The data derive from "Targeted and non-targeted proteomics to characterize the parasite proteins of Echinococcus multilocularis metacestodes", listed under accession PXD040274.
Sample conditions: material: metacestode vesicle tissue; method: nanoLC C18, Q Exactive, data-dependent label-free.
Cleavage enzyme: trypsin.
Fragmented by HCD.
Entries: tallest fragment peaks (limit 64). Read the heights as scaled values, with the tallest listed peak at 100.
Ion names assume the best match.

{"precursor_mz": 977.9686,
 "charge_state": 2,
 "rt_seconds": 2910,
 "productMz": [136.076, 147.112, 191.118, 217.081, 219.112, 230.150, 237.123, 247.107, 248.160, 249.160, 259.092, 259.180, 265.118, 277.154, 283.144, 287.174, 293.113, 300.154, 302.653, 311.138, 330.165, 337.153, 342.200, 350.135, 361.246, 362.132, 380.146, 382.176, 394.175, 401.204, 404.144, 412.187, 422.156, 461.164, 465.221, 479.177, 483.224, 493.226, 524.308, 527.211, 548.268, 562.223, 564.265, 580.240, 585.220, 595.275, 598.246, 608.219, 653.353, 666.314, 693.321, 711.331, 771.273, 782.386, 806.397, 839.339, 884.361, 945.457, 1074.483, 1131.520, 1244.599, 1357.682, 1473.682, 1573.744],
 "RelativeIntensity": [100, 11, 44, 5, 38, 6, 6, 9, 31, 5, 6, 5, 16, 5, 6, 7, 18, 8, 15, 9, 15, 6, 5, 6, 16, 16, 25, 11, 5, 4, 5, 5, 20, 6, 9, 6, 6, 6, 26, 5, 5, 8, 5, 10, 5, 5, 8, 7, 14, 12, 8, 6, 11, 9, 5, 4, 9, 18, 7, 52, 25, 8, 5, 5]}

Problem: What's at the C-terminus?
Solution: Lysine, K.

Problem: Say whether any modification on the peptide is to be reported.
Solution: None.

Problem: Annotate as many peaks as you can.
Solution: 136.076 = immonium Y | 147.112 = y1 | 191.118 = a2 | 217.081 = int(TD) | 219.112 = b2 | 230.150 = y2-H2O | 237.123 = int(YT-CO) | 247.107 = int(YT-H2O) | 248.160 = y2 | 249.160 = int(YI-CO) | 259.092 = int(EE) | 265.118 = int(YT) | 277.154 = int(YI) | 283.144 = int(FY-CO) | 293.113 = int(EY) | 300.154 = int(LGE) | 311.138 = int(FY) | 330.165 = int(TDL) | 342.200 = int(DLL) | 350.135 = int(GEY) | 361.246 = y3 | 362.132 = int(YTD-H2O) | 380.146 = int(YTD) | 382.176 = b3 | 394.175 = int(FYT-H2O) | 404.144 = int(EYE-H2O) | 412.187 = int(FYT) | 422.156 = int(EYE) | 465.221 = b4-H2O | 479.177 = int(GEYE) | 483.224 = b4 | 493.226 = int(YTDL) | 524.308 = y4 | 527.211 = int(FYTD) | 580.240 = b5-H2O | 585.220 = int(YEEY) | 598.246 = b5 | 653.353 = y5 | 693.321 = b6-H2O | 711.331 = b6 | 782.386 = y6 | 806.397 = b7-H2O | 945.457 = y7 | 1074.483 = y8 | 1131.520 = y9 | 1244.599 = y10 | 1357.682 = y11 | 1573.744 = y13

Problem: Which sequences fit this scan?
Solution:
- AFYTDLLGEYEEYITK (0.99)